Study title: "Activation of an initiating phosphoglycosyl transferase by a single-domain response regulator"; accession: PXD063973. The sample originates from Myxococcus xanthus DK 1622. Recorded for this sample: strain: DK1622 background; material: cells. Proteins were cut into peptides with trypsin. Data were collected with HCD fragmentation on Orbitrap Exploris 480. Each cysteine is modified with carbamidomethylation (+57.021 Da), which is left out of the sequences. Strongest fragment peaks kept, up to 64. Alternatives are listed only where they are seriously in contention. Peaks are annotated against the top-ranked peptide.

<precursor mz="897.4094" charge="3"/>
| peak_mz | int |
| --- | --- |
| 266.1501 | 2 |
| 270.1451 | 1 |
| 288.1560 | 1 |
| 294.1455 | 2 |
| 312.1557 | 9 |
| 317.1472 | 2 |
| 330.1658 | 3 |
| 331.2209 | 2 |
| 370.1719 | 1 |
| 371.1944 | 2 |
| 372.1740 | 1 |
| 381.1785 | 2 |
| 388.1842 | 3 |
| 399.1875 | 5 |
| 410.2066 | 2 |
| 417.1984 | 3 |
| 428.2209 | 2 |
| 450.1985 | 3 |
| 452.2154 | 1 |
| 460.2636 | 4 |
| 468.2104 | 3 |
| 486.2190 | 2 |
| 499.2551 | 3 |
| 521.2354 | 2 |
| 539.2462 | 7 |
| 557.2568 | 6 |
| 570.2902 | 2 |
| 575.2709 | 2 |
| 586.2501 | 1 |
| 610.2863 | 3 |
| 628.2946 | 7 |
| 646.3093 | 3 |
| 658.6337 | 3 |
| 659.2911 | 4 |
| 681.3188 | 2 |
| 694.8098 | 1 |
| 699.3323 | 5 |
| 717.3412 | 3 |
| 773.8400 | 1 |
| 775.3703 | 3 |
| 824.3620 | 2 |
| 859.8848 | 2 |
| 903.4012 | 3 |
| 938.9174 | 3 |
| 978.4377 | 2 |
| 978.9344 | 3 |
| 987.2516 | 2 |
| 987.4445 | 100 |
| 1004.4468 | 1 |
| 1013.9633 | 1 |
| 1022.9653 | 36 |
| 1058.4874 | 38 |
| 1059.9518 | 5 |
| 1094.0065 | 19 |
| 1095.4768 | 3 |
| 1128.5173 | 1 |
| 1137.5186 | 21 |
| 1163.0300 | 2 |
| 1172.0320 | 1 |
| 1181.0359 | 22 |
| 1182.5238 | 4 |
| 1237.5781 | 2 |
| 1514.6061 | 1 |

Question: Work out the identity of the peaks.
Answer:
  331.22 y_2
  460.26 y_3
  775.37 y_6
  388.18 y_6^2+
  1004.45 y_9
  659.29 y_12^2+
  694.81 y_13^2+
  773.84 y_15^2+
  824.36 y_16^2+
  859.88 y_17^2+
  903.40 y_18^2+
  938.92 y_19^2+
  987.44 y_20^2+
  1022.97 y_21^2+
  1058.49 y_22^2+
  1094.01 y_23^2+
  1137.52 y_24^2+
  1181.04 y_25^2+
  1237.58 y_26^2+
  330.17 b_3
  417.20 b_4
  575.27 b_6
  646.31 b_7
  717.34 b_8
  978.44 y_20-H2O^2+
  978.93 y_20-NH3^2+
  1013.96 y_21-H2O^2+
  1128.52 y_24-H2O^2+
  1172.03 y_25-H2O^2+
  312.16 b_3-H2O
  399.19 b_4-H2O
  486.22 b_5-H2O
  557.26 b_6-H2O
  628.29 b_7-H2O
  699.33 b_8-H2O
  270.15 internal SLS-H2O
  288.16 internal SLS
  317.15 internal SSAA

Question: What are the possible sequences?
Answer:
  ESLSSAAAPASATSAAPSEGGDEADERR - 99%